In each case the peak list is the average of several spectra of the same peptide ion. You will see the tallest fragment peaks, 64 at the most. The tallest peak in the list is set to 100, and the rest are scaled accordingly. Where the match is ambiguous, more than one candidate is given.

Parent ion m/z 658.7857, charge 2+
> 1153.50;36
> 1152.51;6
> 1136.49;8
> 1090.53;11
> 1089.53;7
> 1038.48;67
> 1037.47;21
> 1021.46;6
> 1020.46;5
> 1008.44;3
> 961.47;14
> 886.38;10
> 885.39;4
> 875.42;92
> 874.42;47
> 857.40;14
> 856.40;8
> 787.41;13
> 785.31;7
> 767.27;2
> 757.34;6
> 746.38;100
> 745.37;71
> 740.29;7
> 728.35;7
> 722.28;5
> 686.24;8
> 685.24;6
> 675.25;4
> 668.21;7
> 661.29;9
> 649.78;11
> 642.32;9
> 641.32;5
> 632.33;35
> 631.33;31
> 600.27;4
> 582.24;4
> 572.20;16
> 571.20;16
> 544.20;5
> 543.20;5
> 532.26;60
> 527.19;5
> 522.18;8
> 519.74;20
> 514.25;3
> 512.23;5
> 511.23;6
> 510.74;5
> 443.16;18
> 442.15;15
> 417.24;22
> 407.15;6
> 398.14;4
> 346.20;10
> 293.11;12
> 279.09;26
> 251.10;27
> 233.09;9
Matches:
1) YDYEN[+0.9840]VDAGAAK: 0.99
Molecular formula: C57H81N13O23
Calculated mass: 1315.5568 Da
Matched intensity: 62%
Order taken from the database: G9-K12
Fragment matches:
> 1153.50;36 (y11)
> 1152.51;6 (?)
> 1136.49;8 (y11-NH3)
> 1090.53;11 (?)
> 1089.53;7 (?)
> 1038.48;67 (y10)
> 1037.47;21 (?)
> 1021.46;6 (y10-NH3)
> 1020.46;5 (y10-H2O)
> 1008.44;3 (?)
> 961.47;14 (?)
> 886.38;10 (?)
> 885.39;4 (?)
> 875.42;92 (y9)
> 874.42;47 (?)
> 857.40;14 (y9-H2O)
> 856.40;8 (?)
> 787.41;13 (?)
> 785.31;7 (b6)
> 767.27;2 (b6-H2O)
> 757.34;6 (?)
> 746.38;100 (y8)
> 745.37;71 (?)
> 740.29;7 (?)
> 728.35;7 (y8-H2O)
> 722.28;5 (?)
> 686.24;8 (b5)
> 685.24;6 (?)
> 675.25;4 (?)
> 668.21;7 (b5-H2O)
> 661.29;9 (?)
> 649.78;11 (precursor-H2O²⁺)
> 642.32;9 (?)
> 641.32;5 (?)
> 632.33;35 (?)
> 631.33;31 (y7)
> 600.27;4 (?)
> 582.24;4 (?)
> 572.20;16 (?)
> 571.20;16 (b4)
> 544.20;5 (?)
> 543.20;5 (a4)
> 532.26;60 (y6)
> 527.19;5 (?)
> 522.18;8 (?)
> 519.74;20 (y10²⁺)
> 514.25;3 (y6-H2O)
> 512.23;5 (?)
> 511.23;6 (y10-NH3²⁺)
> 510.74;5 (y10-H2O²⁺)
> 443.16;18 (?)
> 442.15;15 (b3)
> 417.24;22 (y5)
> 407.15;6 (?)
> 398.14;4 (?)
> 346.20;10 (y4)
> 293.11;12 (internal YE)
> 279.09;26 (b2)
> 251.10;27 (a2)
> 233.09;9 (?)

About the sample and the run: Sample origin: Zea mays. The method of fragmentation was CID.